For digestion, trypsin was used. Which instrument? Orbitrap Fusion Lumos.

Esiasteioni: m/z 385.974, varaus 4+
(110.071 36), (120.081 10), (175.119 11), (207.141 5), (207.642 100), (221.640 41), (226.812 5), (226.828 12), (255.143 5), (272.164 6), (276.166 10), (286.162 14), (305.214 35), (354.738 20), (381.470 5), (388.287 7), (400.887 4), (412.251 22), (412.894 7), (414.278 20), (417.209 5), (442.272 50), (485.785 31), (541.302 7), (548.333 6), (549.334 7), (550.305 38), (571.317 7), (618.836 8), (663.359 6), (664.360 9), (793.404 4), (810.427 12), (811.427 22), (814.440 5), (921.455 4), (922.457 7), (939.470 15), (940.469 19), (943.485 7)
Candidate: [TMTpro]-HEFDK[TMTpro]TR (very strong)
Modifications: a TMTpro tag on the N-terminus and a TMTpro tag on K5
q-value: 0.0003
Neutral mass: 1539.867 Da
Residues whose order the peaks leave open: none
Fragment matches: y1 = 175.12, y2 = 276.17, y3++ = 354.74, y4++ = 412.25, y5++ = 485.79, y6++ = 550.31, b1 = 442.27, b1++ = 221.64, b2 = 571.32, b2++ = 286.16, b4++ = 417.21, y6-H2O++ = 541.30, a1 = 414.28, prec-H2O++++ = 381.47, int. DK[TMTpro] = 548.33, Imm-H = 110.07, Imm-F = 120.08, whole tag = 305.21